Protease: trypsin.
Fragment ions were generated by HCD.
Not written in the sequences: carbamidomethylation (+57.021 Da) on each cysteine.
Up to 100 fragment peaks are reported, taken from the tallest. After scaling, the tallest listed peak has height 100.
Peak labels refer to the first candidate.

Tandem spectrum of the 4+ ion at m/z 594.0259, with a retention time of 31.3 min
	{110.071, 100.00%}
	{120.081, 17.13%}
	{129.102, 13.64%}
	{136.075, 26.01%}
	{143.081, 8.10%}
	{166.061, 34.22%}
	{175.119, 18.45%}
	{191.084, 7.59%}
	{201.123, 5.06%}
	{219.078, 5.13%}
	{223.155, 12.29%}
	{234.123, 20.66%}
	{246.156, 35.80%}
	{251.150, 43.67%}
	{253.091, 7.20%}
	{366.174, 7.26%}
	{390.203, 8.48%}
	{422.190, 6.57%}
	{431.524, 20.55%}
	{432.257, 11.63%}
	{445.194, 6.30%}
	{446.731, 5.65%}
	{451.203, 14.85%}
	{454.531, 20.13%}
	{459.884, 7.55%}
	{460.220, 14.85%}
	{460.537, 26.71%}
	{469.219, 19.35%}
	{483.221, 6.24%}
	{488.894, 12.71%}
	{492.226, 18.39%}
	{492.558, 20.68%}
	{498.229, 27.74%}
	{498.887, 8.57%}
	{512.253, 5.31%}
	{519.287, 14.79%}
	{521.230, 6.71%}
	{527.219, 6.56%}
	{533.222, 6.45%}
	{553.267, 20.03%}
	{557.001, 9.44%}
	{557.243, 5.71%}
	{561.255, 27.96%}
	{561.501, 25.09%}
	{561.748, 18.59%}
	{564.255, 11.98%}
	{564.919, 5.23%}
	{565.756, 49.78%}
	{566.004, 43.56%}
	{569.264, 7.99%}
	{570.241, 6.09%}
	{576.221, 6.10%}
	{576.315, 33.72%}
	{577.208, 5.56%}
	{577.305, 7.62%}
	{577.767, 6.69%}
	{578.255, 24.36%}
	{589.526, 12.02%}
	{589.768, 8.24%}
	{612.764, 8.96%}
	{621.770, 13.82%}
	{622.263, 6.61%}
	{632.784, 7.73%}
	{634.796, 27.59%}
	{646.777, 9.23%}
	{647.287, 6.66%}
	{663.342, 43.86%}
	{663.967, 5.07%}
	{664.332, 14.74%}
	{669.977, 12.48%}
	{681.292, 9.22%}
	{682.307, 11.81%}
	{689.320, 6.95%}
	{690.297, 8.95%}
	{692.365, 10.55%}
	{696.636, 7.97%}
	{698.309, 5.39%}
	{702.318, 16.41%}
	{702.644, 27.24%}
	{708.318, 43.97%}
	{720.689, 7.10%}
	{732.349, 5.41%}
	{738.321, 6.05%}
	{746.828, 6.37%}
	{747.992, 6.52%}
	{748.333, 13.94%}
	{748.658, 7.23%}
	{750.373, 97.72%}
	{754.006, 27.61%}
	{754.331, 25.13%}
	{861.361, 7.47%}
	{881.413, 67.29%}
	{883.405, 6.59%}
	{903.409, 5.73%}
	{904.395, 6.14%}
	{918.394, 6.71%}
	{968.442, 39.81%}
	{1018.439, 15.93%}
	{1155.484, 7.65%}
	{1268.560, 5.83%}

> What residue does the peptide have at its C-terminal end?
Arginine [R].

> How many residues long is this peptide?
Length: 21 residues.

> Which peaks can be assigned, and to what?
175.119: y1, 432.257: y4, 519.287: y5, 576.315: y6, 663.342: y7, 750.373: y8, 881.413: y9, 968.442: y10, 669.977: y18 3+, 708.318: y19 3+, 754.006: y20 3+, 565.756: y20 4+, 251.150: b2, 366.174: b3, 446.731: b7 2+, 512.253: b8 2+, 577.767: b9 2+, 634.796: b10 2+, 469.219: b11 3+, 498.229: b12 3+, 861.361: y16-NH3 2+, 569.264: b9-NH3 2+, 738.321: b12-NH3 2+, 223.155: a2, 589.526: precursor-H2O 4+, 589.768: precursor-NH3 4+, 191.084: int(SM-CO), 201.123: int(SL), 219.078: int(SM), 253.091: int(HD), 110.071: imm H, 566.004: y20 4+ M+1

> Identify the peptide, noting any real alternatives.
IHDLREQMMNHSMSSGSGSLR
Conf.: 99%